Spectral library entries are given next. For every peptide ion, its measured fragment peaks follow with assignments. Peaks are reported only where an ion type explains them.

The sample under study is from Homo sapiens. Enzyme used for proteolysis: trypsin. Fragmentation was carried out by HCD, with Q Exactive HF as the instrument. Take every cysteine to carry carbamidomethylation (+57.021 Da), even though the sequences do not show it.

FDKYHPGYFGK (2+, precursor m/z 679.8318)
110.072 [12] (imm(H))
120.081 [36] (imm(F))
129.102 [86] (y1-H2O)
130.087 [11] (y1-NH3)
136.076 [12] (imm(Y))
147.113 [16] (y1)
155.081 [3] (internal PG)
186.124 [13] (y2-H2O)
204.134 [27] (y2)
235.109 [7] (a2)
244.129 [11] (internal DK)
263.103 [6] (b2)
301.129 [8] (internal YH)
318.146 [10] (internal PGY)
351.205 [20] (y3)
373.191 [3] (b3-H2O)
391.197 [6] (b3)
429.223 [5] (internal KYH)
465.215 [5] (internal PGYF)
514.263 [6] (y4)
522.236 [3] (internal PGYFG)
526.266 [3] (a4)
536.253 [12] (b4-H2O)
548.784 [17] (y9++)
554.261 [21] (b4)
571.286 [14] (y5)
606.300 [9] (y10++)
651.319 [4] (y6-NH3)
663.326 [25] (a5)
668.340 [100] (y6)
670.831 [6] (precursor-H2O++)
671.319 [6] (precursor-NH3++)
673.309 [6] (b5-H2O)
691.320 [27] (b5)
805.398 [25] (y7)
968.461 [22] (y8)
980.465 [3] (a8)
1008.459 [8] (b8)
1096.542 [5] (y9)
1155.534 [7] (b9)
1211.595 [4] (y10)
1212.567 [7] (b10)
How sure: 99%